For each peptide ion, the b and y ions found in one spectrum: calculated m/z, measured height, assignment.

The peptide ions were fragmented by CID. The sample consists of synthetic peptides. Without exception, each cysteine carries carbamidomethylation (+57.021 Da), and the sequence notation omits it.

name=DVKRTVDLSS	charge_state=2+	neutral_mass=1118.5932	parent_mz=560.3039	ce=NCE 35
ProductMz	Int.	ion
193.082	80	y2
215.103	80	b2
300.677	20	b5²⁺
306.166	50	y3
343.198	20	b3
350.211	50	b6²⁺
389.209	20	y7²⁺
407.725	270	b7²⁺
421.193	60	y4
453.256	450	y8²⁺
464.267	629	b8²⁺
499.299	240	b4
502.790	999	y9²⁺
507.783	719	b9²⁺
520.261	150	y5
600.346	80	b5
621.309	20	y6
699.415	310	b6
777.410	150	y7
814.442	539	b7
905.505	120	y8
927.526	250	b8
1014.558	20	b9

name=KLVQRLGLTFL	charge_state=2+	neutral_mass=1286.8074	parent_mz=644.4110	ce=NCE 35
ProductMz	Int.	ion
242.186	60	b2
279.170	170	y2
313.211	110	b5²⁺
341.255	80	b3
369.753	30	b6²⁺
380.218	80	y3
398.264	30	b7²⁺
410.258	10	y7²⁺
454.806	200	b8²⁺
469.313	50	b4
474.287	60	y8²⁺
493.302	90	y4
505.329	400	b9²⁺
523.821	30	y9²⁺
550.324	70	y5
578.864	999	b10²⁺
580.364	180	y10²⁺
625.414	250	b5
663.408	60	y6
738.498	290	b6
795.520	170	b7
819.509	310	y7
908.604	529	b8
947.567	450	y8
1009.652	150	b9
1046.636	969	y9
1156.720	30	b10
1159.720	619	y10

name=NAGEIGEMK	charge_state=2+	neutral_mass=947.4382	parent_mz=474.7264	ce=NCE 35
ProductMz	Int.	ion
147.113	20	y1
186.087	230	b2
243.109	40	b3
278.153	80	y2
353.676	40	y6²⁺
372.151	170	b4
382.186	20	y7²⁺
407.196	30	y3
417.705	150	y8²⁺
464.217	220	y4
485.235	60	b5
542.257	20	b6
577.301	270	y5
671.299	40	b7
706.344	110	y6
763.365	999	y7
802.340	50	b8
834.403	30	y8

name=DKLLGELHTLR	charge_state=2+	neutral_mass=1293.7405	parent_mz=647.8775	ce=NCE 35
ProductMz	Int.	ion
244.129	80	b2
288.203	100	y2
320.200	30	y5²⁺
328.684	20	b6²⁺
357.213	150	b3
384.722	30	y6²⁺
385.226	60	b7²⁺
389.251	120	y3
413.233	50	y7²⁺
453.756	60	b8²⁺
469.775	60	y8²⁺
470.297	250	b4
504.280	80	b9²⁺
526.310	480	y4
527.319	180	b5
560.822	120	b10²⁺
590.364	769	y10²⁺
639.394	999	y5
656.361	70	b6
768.436	210	y6
769.445	200	b7
825.458	979	y7
906.504	120	b8
938.542	639	y8
1007.552	50	b9
1051.626	250	y9
1120.636	120	b10

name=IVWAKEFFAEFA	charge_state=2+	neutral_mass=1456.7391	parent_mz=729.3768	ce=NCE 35
ProductMz	Int.	ion
213.160	16	b2
237.123	219	y2
366.166	62	y3
399.239	78	b3
437.203	125	y4
470.276	109	b4
494.742	94	y8²⁺
511.279	16	b8²⁺
546.797	47	b9²⁺
584.271	234	y5
598.371	187	b5
611.319	500	b10²⁺
623.301	640	y10²⁺
672.835	156	y11²⁺
684.853	999	b11²⁺
860.383	109	y7
874.482	375	b7
988.477	125	y8
1021.551	390	b8
1059.515	78	y9
1092.588	219	b9
1221.630	578	b10
1245.594	172	y10